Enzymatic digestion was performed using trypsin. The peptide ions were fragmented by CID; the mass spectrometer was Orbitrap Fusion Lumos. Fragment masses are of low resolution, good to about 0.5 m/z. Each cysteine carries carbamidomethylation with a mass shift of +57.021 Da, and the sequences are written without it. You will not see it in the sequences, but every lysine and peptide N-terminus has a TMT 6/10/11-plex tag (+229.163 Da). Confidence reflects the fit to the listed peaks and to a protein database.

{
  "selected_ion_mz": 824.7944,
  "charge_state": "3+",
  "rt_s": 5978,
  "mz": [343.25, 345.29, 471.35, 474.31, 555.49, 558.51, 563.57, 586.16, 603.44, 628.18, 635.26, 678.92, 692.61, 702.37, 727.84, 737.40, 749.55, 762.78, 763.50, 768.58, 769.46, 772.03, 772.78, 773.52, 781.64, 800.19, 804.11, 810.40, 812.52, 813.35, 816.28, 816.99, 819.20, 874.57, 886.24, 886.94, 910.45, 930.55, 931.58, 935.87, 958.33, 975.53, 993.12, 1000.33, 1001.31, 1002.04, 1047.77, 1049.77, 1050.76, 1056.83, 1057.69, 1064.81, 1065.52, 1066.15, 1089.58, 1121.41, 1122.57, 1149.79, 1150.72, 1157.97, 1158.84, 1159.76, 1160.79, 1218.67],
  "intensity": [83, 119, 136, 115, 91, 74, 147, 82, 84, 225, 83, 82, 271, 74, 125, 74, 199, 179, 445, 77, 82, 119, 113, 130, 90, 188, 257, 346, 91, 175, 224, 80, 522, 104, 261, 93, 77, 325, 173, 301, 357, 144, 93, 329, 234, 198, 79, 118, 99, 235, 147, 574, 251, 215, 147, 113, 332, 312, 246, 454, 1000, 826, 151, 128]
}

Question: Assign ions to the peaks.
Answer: 343.25: b1; 345.29: y3; 471.35: b2; 474.31: y4; 558.51: b3; 563.57: b6(2+); 603.44: y5; 628.18: b7(2+); 692.61: b8(2+); 702.37: y6; 749.55: b9(2+); 768.58: b5; 773.52: y7; 800.19: b10(2+); 819.20: precursor-18(3+); 874.57: y8; 886.24: b12(2+); 935.87: b13(2+); 958.33: y15(2+); 975.53: y9; 1000.33: b14(2+); 1064.81: b15(2+); 1065.52: y17(2+); 1089.58: y10; 1121.41: b16(2+); 1149.79: b17(2+); 1218.67: y11

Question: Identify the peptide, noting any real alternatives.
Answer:
1) LQSPIKEENTTAVEEIGR (99%)